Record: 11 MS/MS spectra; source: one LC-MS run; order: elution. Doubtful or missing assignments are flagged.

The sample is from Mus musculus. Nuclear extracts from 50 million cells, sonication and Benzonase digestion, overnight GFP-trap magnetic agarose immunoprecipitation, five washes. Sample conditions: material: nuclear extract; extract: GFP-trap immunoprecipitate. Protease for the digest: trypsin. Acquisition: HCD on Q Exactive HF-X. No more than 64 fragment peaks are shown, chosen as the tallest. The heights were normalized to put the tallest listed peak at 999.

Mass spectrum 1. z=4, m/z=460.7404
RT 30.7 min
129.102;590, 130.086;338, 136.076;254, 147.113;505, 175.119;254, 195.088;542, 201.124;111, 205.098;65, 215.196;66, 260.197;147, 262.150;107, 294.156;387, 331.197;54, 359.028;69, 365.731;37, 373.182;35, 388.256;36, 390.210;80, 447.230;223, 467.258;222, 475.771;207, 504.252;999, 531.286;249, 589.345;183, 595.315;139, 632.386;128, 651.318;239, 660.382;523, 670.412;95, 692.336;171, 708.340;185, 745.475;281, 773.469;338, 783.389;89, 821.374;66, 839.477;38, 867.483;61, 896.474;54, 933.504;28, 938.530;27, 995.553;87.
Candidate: GHVIPR[Dimethyl]GGMQAGFGGQSR
Certainty: moderate
Runners-up: n/a
Marked peaks:
129.102;590 ?, 130.086;338 ?, 136.076;254 ?, 147.113;505 ?, 175.119;254 y1, 195.088;542 b2, 201.124;111 ?, 205.098;65 int GF, 215.196;66 ?, 260.197;147 ?, 262.150;107 y2, 294.156;387 b3, 331.197;54 ?, 359.028;69 ?, 365.731;37 ?, 373.182;35 y3-NH3, 388.256;36 ?, 390.210;80 y3, 447.230;223 y4, 467.258;222 b9++, 475.771;207 ?, 504.252;999 y5, 531.286;249 b10++, 589.345;183 ?, 595.315;139 b12++, 632.386;128 ?, 651.318;239 y6, 660.382;523 ?, 670.412;95 b6-H2O, 692.336;171 ?, 708.340;185 y7, 745.475;281 ?, 773.469;338 ?, 783.389;89 ?, 821.374;66 ?, 839.477;38 ?, 867.483;61 ?, 896.474;54 ?, 933.504;28 b9, 938.530;27 ?, 995.553;87 ?.

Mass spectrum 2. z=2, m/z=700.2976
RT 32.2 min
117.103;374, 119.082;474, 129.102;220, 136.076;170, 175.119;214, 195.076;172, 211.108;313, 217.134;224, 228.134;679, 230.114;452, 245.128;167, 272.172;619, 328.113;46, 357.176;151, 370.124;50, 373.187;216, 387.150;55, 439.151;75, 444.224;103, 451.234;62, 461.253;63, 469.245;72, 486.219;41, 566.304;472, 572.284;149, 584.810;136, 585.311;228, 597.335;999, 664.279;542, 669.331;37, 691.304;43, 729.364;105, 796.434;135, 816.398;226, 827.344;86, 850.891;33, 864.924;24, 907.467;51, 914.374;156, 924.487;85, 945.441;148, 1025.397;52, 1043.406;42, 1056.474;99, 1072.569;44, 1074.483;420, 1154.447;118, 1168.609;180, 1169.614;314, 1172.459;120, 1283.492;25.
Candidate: VQEESYPQS[Phospho]PR
Certainty: very high
Runners-up: n/a
PTMs: phosphorylation on S9
Chemical formula: C56H87N16O24P
Explained intensity: 46%
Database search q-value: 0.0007
Marked peaks:
117.103;374 ?, 119.082;474 ?, 129.102;220 ?, 136.076;170 immonium Y, 175.119;214 y1, 195.076;172 ?, 211.108;313 b2-NH3, 217.134;224 ?, 228.134;679 b2, 230.114;452 ?, 245.128;167 ?, 272.172;619 y2, 328.113;46 ?, 357.176;151 b3, 370.124;50 ?, 373.187;216 ?, 387.150;55 int QEE, 439.151;75 ?, 444.224;103 ?, 451.234;62 ?, 461.253;63 ?, 469.245;72 ?, 486.219;41 b4, 566.304;472 y5-H3PO4, 572.284;149 ?, 584.810;136 ?, 585.311;228 ?, 597.335;999 ?, 664.279;542 y5, 669.331;37 ?, 691.304;43 ?, 729.364;105 y6-H3PO4, 796.434;135 ?, 816.398;226 y7-H3PO4, 827.344;86 y6, 850.891;33 ?, 864.924;24 ?, 907.467;51 ?, 914.374;156 y7, 924.487;85 ?, 945.441;148 y8-H3PO4, 1025.397;52 ?, 1043.406;42 ?, 1056.474;99 ?, 1072.569;44 ?, 1074.483;420 y9-H3PO4, 1154.447;118 y9-H2O, 1168.609;180 ?, 1169.614;314 ?, 1172.459;120 y9, 1283.492;25 y10-NH3.

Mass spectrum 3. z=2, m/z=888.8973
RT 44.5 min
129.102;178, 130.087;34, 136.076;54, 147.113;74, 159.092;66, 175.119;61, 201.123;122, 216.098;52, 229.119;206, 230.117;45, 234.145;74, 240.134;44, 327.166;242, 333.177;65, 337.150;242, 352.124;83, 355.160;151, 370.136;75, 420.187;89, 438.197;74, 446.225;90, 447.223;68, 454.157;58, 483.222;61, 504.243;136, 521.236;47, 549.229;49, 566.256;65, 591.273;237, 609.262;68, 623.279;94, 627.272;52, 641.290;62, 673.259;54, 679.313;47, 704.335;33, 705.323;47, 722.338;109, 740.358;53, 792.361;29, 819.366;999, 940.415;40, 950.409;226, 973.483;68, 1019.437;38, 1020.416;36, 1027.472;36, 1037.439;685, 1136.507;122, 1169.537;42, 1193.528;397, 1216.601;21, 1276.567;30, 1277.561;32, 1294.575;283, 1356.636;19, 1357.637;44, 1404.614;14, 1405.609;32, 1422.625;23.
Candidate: LDGS[Dehydrated]QTGVSMPMSGNGEK
Certainty: high
Runners-up: n/a
PTMs: dehydration on S4
Chemical formula: C71H117N21O28S2
Explained intensity: 77%
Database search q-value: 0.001
Marked peaks:
129.102;178 y1-H2O, 130.087;34 y1-NH3, 136.076;54 ?, 147.113;74 y1, 159.092;66 ?, 175.119;61 ?, 201.123;122 a2, 216.098;52 ?, 229.119;206 b2, 230.117;45 ?, 234.145;74 ?, 240.134;44 ?, 327.166;242 a4, 333.177;65 y3, 337.150;242 b4-H2O, 352.124;83 ?, 355.160;151 b4, 370.136;75 int DGS[Dehydrated]Q, 420.187;89 ?, 438.197;74 ?, 446.225;90 ?, 447.223;68 y4, 454.157;58 ?, 483.222;61 b5, 504.243;136 y5, 521.236;47 ?, 549.229;49 ?, 566.256;65 b6-H2O, 591.273;237 y6, 609.262;68 ?, 623.279;94 b7-H2O, 627.272;52 ?, 641.290;62 b7, 673.259;54 ?, 679.313;47 ?, 704.335;33 ?, 705.323;47 ?, 722.338;109 ?, 740.358;53 b8, 792.361;29 ?, 819.366;999 y8, 940.415;40 b10-H2O, 950.409;226 y9, 973.483;68 ?, 1019.437;38 y10-H2O, 1020.416;36 y10-NH3, 1027.472;36 ?, 1037.439;685 y10, 1136.507;122 y11, 1169.537;42 ?, 1193.528;397 y12, 1216.601;21 ?, 1276.567;30 y13-H2O, 1277.561;32 y13-NH3, 1294.575;283 y13, 1356.636;19 ?, 1357.637;44 ?, 1404.614;14 y14-H2O, 1405.609;32 y14-NH3, 1422.625;23 y14.

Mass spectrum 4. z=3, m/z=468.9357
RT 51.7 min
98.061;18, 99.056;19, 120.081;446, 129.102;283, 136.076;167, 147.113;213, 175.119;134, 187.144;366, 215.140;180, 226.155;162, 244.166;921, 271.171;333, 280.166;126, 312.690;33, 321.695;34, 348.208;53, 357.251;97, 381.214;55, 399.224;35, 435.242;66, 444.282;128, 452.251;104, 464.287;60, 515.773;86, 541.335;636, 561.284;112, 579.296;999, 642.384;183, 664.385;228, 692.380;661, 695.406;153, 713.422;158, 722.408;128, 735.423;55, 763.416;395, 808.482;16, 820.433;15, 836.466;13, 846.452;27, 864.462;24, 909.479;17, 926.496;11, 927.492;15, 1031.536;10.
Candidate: K[Dimethyl]MFSGLATPSLPK
Certainty: moderate
Runners-up: n/a
Marked peaks:
98.061;18 ?, 99.056;19 ?, 120.081;446 immonium F, 129.102;283 y1-H2O, 136.076;167 b2-NH3++, 147.113;213 y1, 175.119;134 ?, 187.144;366 ?, 215.140;180 ?, 226.155;162 y2-H2O, 244.166;921 y2, 271.171;333 y5++, 280.166;126 ?, 312.690;33 y6-H2O++, 321.695;34 y6++, 348.208;53 y7-H2O++, 357.251;97 y3, 381.214;55 ?, 399.224;35 int TPSL, 435.242;66 b3, 444.282;128 y4, 452.251;104 ?, 464.287;60 ?, 515.773;86 b10-H2O++, 541.335;636 y5, 561.284;112 b5-H2O, 579.296;999 b5, 642.384;183 y6, 664.385;228 a6, 692.380;661 b6, 695.406;153 y7-H2O, 713.422;158 y7, 722.408;128 ?, 735.423;55 a7, 763.416;395 b7, 808.482;16 ?, 820.433;15 ?, 836.466;13 a8, 846.452;27 b8-H2O, 864.462;24 b8, 909.479;17 ?, 926.496;11 ?, 927.492;15 ?, 1031.536;10 ?.

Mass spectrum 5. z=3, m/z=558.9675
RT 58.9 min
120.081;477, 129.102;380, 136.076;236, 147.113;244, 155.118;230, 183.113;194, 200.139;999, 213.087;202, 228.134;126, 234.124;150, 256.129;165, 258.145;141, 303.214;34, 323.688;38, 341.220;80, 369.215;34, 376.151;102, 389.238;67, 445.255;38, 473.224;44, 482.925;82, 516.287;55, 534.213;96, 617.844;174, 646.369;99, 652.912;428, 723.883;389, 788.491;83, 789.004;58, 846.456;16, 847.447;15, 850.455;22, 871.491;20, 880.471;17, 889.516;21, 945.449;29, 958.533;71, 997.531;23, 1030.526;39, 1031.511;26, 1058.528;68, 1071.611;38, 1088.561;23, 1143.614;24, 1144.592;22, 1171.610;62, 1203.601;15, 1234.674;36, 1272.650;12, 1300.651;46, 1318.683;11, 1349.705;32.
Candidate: NIPDYLNDRAILEK isolated at M+1
Certainty: very high
Runners-up: n/a
PTMs: none
Chemical formula: C74H120N20O24
Explained intensity: 54%
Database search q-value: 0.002
Marked peaks:
120.081;477 ?, 129.102;380 y1-H2O, 136.076;236 immonium Y, 147.113;244 y1, 155.118;230 ?, 183.113;194 ?, 200.139;999 a2, 213.087;202 int PD, 228.134;126 b2, 234.124;150 ?, 256.129;165 ?, 258.145;141 y2-H2O, 303.214;34 ?, 323.688;38 ?, 341.220;80 ?, 369.215;34 ?, 376.151;102 int PDY, 389.238;67 y3, 445.255;38 ?, 473.224;44 ?, 482.925;82 y12+++, 516.287;55 ?, 534.213;96 ?, 617.844;174 y10++, 646.369;99 ?, 652.912;428 ?, 723.883;389 y12++, 788.491;83 ?, 789.004;58 ?, 846.456;16 ?, 847.447;15 ?, 850.455;22 ?, 871.491;20 ?, 880.471;17 ?, 889.516;21 ?, 945.449;29 ?, 958.533;71 y8, 997.531;23 ?, 1030.526;39 ?, 1031.511;26 ?, 1058.528;68 ?, 1071.611;38 y9, 1088.561;23 ?, 1143.614;24 ?, 1144.592;22 ?, 1171.610;62 ?, 1203.601;15 ?, 1234.674;36 y10, 1272.650;12 ?, 1300.651;46 ?, 1318.683;11 ?, 1349.705;32 y11.

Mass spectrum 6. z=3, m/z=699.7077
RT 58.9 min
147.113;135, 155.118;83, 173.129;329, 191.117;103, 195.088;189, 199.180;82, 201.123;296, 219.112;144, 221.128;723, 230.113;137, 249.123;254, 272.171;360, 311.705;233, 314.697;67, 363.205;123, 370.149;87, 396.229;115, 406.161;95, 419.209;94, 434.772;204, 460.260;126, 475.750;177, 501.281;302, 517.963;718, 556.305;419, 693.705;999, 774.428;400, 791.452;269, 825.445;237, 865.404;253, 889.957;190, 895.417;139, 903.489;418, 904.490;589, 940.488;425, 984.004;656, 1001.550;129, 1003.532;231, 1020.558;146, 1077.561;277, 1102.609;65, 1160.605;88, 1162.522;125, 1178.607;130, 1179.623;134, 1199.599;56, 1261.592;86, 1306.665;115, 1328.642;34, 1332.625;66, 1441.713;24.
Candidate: LSTEDRYIVTQYSLRPR
Certainty: high
Runners-up: n/a
PTMs: none
Chemical formula: C92H149N27O29
Explained intensity: 49%
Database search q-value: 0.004
Peptide ends: one end was not made by the enzyme
Marked peaks:
147.113;135 ?, 155.118;83 ?, 173.129;329 a2, 191.117;103 ?, 195.088;189 ?, 199.180;82 ?, 201.123;296 b2, 219.112;144 ?, 221.128;723 ?, 230.113;137 int TQ, 249.123;254 ?, 272.171;360 y2, 311.705;233 ?, 314.697;67 y5++, 363.205;123 ?, 370.149;87 ?, 396.229;115 y6++, 406.161;95 ?, 419.209;94 ?, 434.772;204 ?, 460.260;126 y7++, 475.750;177 ?, 501.281;302 ?, 517.963;718 ?, 556.305;419 ?, 693.705;999 precursor-H2O+++, 774.428;400 y6-NH3, 791.452;269 y6, 825.445;237 y13-NH3++, 865.404;253 b7, 889.957;190 y14-NH3++, 895.417;139 ?, 903.489;418 ?, 904.490;589 ?, 940.488;425 y15-NH3++, 984.004;656 y16-NH3++, 1001.550;129 ?, 1003.532;231 y8-NH3, 1020.558;146 y8, 1077.561;277 b9, 1102.609;65 y9-NH3, 1160.605;88 ?, 1162.522;125 ?, 1178.607;130 b10, 1179.623;134 ?, 1199.599;56 ?, 1261.592;86 ?, 1306.665;115 b11, 1328.642;34 ?, 1332.625;66 ?, 1441.713;24 ?.

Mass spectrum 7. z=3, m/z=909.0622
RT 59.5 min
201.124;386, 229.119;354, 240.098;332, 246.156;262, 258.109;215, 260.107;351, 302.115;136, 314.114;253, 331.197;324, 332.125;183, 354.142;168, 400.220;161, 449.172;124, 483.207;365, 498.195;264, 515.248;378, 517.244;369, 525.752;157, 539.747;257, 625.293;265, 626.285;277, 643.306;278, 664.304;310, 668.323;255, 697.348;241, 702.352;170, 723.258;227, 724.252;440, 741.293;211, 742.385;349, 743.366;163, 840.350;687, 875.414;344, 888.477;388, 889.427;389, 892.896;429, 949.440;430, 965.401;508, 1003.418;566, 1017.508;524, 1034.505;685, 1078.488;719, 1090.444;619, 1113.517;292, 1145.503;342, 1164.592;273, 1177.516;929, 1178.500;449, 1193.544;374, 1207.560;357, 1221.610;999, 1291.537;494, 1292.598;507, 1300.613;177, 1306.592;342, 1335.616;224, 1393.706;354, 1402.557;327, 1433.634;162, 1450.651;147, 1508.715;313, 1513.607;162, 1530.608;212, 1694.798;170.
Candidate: MQKEFGEDLVEQNSSYVQDS[Phospho]PSK
Certainty: high
Runners-up: n/a
PTMs: phosphorylation on S20
Chemical formula: C112H174N29O46PS
Explained intensity: 46%
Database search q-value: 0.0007
Marked peaks:
201.124;386 int DL-CO, 229.119;354 int DL, 240.098;332 int EQ-H2O, 246.156;262 ?, 258.109;215 int EQ, 260.107;351 b2, 302.115;136 ?, 314.114;253 ?, 331.197;324 y3, 332.125;183 ?, 354.142;168 ?, 400.220;161 y4-H3PO4, 449.172;124 ?, 483.207;365 b8++, 498.195;264 y4, 515.248;378 y5-H3PO4, 517.244;369 b4, 525.752;157 ?, 539.747;257 b9++, 625.293;265 ?, 626.285;277 ?, 643.306;278 y6-H3PO4, 664.304;310 b5, 668.323;255 ?, 697.348;241 ?, 702.352;170 ?, 723.258;227 ?, 724.252;440 y6-NH3, 741.293;211 ?, 742.385;349 ?, 743.366;163 ?, 840.350;687 y7, 875.414;344 ?, 888.477;388 ?, 889.427;389 y16-H3PO4++, 892.896;429 ?, 949.440;430 ?, 965.401;508 b8, 1003.418;566 y8, 1017.508;524 ?, 1034.505;685 ?, 1078.488;719 b9, 1090.444;619 y9, 1113.517;292 ?, 1145.503;342 ?, 1164.592;273 ?, 1177.516;929 ?, 1178.500;449 ?, 1193.544;374 y11-H3PO4, 1207.560;357 ?, 1221.610;999 ?, 1291.537;494 y11, 1292.598;507 ?, 1300.613;177 ?, 1306.592;342 b11, 1335.616;224 ?, 1393.706;354 ?, 1402.557;327 y12-NH3, 1433.634;162 ?, 1450.651;147 y13-H3PO4, 1508.715;313 ?, 1513.607;162 ?, 1530.608;212 y13-H2O, 1694.798;170 ?.

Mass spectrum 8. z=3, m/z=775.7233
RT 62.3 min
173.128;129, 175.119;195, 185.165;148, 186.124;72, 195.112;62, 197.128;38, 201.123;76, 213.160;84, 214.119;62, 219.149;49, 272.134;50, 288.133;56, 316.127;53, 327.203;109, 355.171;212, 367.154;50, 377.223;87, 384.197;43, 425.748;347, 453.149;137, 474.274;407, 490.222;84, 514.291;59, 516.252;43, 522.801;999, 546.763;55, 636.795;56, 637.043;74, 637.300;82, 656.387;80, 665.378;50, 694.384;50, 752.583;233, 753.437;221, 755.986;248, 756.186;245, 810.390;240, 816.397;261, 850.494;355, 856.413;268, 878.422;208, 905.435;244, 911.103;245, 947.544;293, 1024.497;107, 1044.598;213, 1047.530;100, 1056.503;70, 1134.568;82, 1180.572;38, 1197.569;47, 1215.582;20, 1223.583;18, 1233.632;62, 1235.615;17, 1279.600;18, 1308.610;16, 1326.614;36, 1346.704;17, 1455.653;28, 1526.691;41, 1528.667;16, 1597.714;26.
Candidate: IVNVTSLAAEEDLGGMSGNKYR isolated at M+1
Certainty: high
Runners-up: n/a
PTMs: none
Chemical formula: C98H162N28O35S
Explained intensity: 10%
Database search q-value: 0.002
Marked peaks:
173.128;129 ?, 175.119;195 y1, 185.165;148 a2, 186.124;72 ?, 195.112;62 ?, 197.128;38 ?, 201.123;76 ?, 213.160;84 b2, 214.119;62 ?, 219.149;49 ?, 272.134;50 ?, 288.133;56 ?, 316.127;53 ?, 327.203;109 b3, 355.171;212 ?, 367.154;50 ?, 377.223;87 ?, 384.197;43 ?, 425.748;347 ?, 453.149;137 ?, 474.274;407 ?, 490.222;84 ?, 514.291;59 ?, 516.252;43 ?, 522.801;999 ?, 546.763;55 ?, 636.795;56 ?, 637.043;74 ?, 637.300;82 ?, 656.387;80 ?, 665.378;50 ?, 694.384;50 ?, 752.583;233 ?, 753.437;221 ?, 755.986;248 ?, 756.186;245 ?, 810.390;240 ?, 816.397;261 ?, 850.494;355 ?, 856.413;268 ?, 878.422;208 ?, 905.435;244 ?, 911.103;245 ?, 947.544;293 ?, 1024.497;107 ?, 1044.598;213 ?, 1047.530;100 ?, 1056.503;70 y20++, 1134.568;82 ?, 1180.572;38 ?, 1197.569;47 y11, 1215.582;20 ?, 1223.583;18 ?, 1233.632;62 ?, 1235.615;17 ?, 1279.600;18 ?, 1308.610;16 y12-H2O, 1326.614;36 y12, 1346.704;17 ?, 1455.653;28 y13, 1526.691;41 y14, 1528.667;16 ?, 1597.714;26 y15.

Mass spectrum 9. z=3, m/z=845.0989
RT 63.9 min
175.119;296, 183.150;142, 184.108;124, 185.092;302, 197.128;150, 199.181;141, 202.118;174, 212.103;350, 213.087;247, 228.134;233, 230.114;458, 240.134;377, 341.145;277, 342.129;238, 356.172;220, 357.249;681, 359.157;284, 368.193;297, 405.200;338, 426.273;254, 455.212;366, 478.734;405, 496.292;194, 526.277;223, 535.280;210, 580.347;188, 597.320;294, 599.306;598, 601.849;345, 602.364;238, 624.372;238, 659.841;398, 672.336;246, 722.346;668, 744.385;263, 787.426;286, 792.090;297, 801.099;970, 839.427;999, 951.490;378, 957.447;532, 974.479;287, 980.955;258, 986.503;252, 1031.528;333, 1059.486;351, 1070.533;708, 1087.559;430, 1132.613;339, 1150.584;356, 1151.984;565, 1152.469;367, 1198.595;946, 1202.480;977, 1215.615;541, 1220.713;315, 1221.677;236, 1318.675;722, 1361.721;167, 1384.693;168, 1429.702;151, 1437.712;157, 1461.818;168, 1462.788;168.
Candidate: QTELFAHFIQPAAQKTPTS[Phospho]PLK
Certainty: very high
Runners-up: n/a
PTMs: phosphorylation on S19
Chemical formula: C113H178N29O35P
Explained intensity: 62%
Marked peaks:
175.119;296 ?, 183.150;142 ?, 184.108;124 ?, 185.092;302 ?, 197.128;150 ?, 199.181;141 ?, 202.118;174 a2, 212.103;350 b2-H2O, 213.087;247 b2-NH3, 228.134;233 ?, 230.114;458 b2, 240.134;377 int PAA, 341.145;277 b3-H2O, 342.129;238 b3-NH3, 356.172;220 int FAH, 357.249;681 y3, 359.157;284 b3, 368.193;297 int QPAA, 405.200;338 b7-H2O++, 426.273;254 y4-H3PO4, 455.212;366 b4-NH3, 478.734;405 b8-H2O++, 496.292;194 ?, 526.277;223 int HFIQ, 535.280;210 b9-H2O++, 580.347;188 ?, 597.320;294 ?, 599.306;598 b10-H2O++, 601.849;345 ?, 602.364;238 ?, 624.372;238 y6-H3PO4, 659.841;398 y12++, 672.336;246 b6-H2O, 722.346;668 y6, 744.385;263 ?, 787.426;286 ?, 792.090;297 ?, 801.099;970 ?, 839.427;999 precursor-NH3+++, 951.490;378 y8, 957.447;532 b8-NH3, 974.479;287 b8, 980.955;258 ?, 986.503;252 ?, 1031.528;333 y18++, 1059.486;351 ?, 1070.533;708 b9-NH3, 1087.559;430 b9, 1132.613;339 ?, 1150.584;356 y10, 1151.984;565 ?, 1152.469;367 ?, 1198.595;946 b10-NH3, 1202.480;977 ?, 1215.615;541 b10, 1220.713;315 ?, 1221.677;236 ?, 1318.675;722 y12, 1361.721;167 ?, 1384.693;168 ?, 1429.702;151 y13-NH3, 1437.712;157 b13-NH3, 1461.818;168 ?, 1462.788;168 ?.

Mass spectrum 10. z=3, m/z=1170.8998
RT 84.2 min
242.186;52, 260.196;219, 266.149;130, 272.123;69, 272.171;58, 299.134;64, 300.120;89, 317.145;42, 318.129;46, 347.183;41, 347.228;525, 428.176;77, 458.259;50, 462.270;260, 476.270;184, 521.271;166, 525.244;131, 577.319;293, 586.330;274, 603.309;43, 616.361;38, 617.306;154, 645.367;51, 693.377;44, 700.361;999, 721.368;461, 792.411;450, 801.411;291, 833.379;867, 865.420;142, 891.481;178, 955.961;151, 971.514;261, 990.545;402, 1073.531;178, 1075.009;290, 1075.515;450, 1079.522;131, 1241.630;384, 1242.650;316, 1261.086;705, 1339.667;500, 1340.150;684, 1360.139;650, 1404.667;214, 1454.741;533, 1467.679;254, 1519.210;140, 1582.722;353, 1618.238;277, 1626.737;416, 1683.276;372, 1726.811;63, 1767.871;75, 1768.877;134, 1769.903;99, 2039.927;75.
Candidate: RM[Oxidation]TVE[Dehydrated]TDYCLLLALPCGRDQEDVVSQTESLK
Certainty: very low
Runners-up: RM[Oxidation]TVETD[Dehydrated]YCLLLALPCGRDQEDVVSQTESLK (very low); RM[Oxidation]TVETDYCLLLALPCGRD[Dehydrated]QEDVVSQTESLK (very low); RM[Oxidation]T[Dehydrated]VETDYCLLLALPCGRDQEDVVSQTESLK (very low)
The site of the modification is ambiguous.
Marked peaks under the best match:
242.186;52 y2-H2O, 260.196;219 y2, 266.149;130 ?, 272.123;69 ?, 272.171;58 ?, 299.134;64 int SQT-H2O, 300.120;89 int TES-H2O, 317.145;42 int SQT, 318.129;46 int TES, 347.183;41 ?, 347.228;525 y3, 428.176;77 ?, 458.259;50 y4-H2O, 462.270;260 ?, 476.270;184 y4, 521.271;166 ?, 525.244;131 ?, 577.319;293 y5, 586.330;274 ?, 603.309;43 ?, 616.361;38 ?, 617.306;154 ?, 645.367;51 ?, 693.377;44 ?, 700.361;999 ?, 721.368;461 ?, 792.411;450 y7, 801.411;291 ?, 833.379;867 ?, 865.420;142 ?, 891.481;178 y8, 955.961;151 ?, 971.514;261 ?, 990.545;402 y9, 1073.531;178 ?, 1075.009;290 b19++, 1075.515;450 b19++ M+1, 1079.522;131 ?, 1241.630;384 ?, 1242.650;316 ?, 1261.086;705 b22++, 1339.667;500 ?, 1340.150;684 ?, 1360.139;650 b24++, 1404.667;214 ?, 1454.741;533 ?, 1467.679;254 b26++, 1519.210;140 ?, 1582.722;353 b28++, 1618.238;277 ?, 1626.737;416 ?, 1683.276;372 ?, 1726.811;63 ?, 1767.871;75 ?, 1768.877;134 ?, 1769.903;99 ?, 2039.927;75 ?.

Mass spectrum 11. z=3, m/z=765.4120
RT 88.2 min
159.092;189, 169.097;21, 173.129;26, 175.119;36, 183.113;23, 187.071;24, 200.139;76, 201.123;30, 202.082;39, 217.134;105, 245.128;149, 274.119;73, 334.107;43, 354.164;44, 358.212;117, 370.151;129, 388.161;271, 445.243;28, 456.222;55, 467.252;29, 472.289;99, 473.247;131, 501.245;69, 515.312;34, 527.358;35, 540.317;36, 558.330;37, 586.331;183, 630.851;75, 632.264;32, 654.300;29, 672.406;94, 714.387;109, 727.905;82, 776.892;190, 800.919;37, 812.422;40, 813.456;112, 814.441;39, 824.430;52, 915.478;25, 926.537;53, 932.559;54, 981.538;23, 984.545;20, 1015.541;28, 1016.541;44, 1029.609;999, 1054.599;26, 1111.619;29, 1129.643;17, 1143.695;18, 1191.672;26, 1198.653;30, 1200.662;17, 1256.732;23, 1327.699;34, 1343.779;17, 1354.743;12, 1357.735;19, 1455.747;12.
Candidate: LSPFLIAPPS[Phospho]PISHTEPLAVK
Certainty: very high
Runners-up: n/a
PTMs: phosphorylation on S10
Chemical formula: C105H169N24O31P
Explained intensity: 15%
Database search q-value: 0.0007
Marked peaks:
159.092;189 ?, 169.097;21 ?, 173.129;26 a2, 175.119;36 ?, 183.113;23 b2-H2O, 187.071;24 ?, 200.139;76 ?, 201.123;30 b2, 202.082;39 ?, 217.134;105 ?, 245.128;149 ?, 274.119;73 ?, 334.107;43 ?, 354.164;44 ?, 358.212;117 ?, 370.151;129 ?, 388.161;271 ?, 445.243;28 b4, 456.222;55 ?, 467.252;29 ?, 472.289;99 ?, 473.247;131 ?, 501.245;69 ?, 515.312;34 ?, 527.358;35 y5, 540.317;36 b5-H2O, 558.330;37 b5, 586.331;183 ?, 630.851;75 y12-H3PO4++, 632.264;32 ?, 654.300;29 ?, 672.406;94 ?, 714.387;109 ?, 727.905;82 y14-H3PO4++, 776.892;190 y14++, 800.919;37 ?, 812.422;40 y15++, 813.456;112 ?, 814.441;39 ?, 824.430;52 ?, 915.478;25 ?, 926.537;53 ?, 932.559;54 ?, 981.538;23 y9, 984.545;20 ?, 1015.541;28 ?, 1016.541;44 ?, 1029.609;999 ?, 1054.599;26 ?, 1111.619;29 ?, 1129.643;17 ?, 1143.695;18 ?, 1191.672;26 y11, 1198.653;30 ?, 1200.662;17 ?, 1256.732;23 ?, 1327.699;34 ?, 1343.779;17 ?, 1354.743;12 ?, 1357.735;19 y13-H3PO4, 1455.747;12 y13.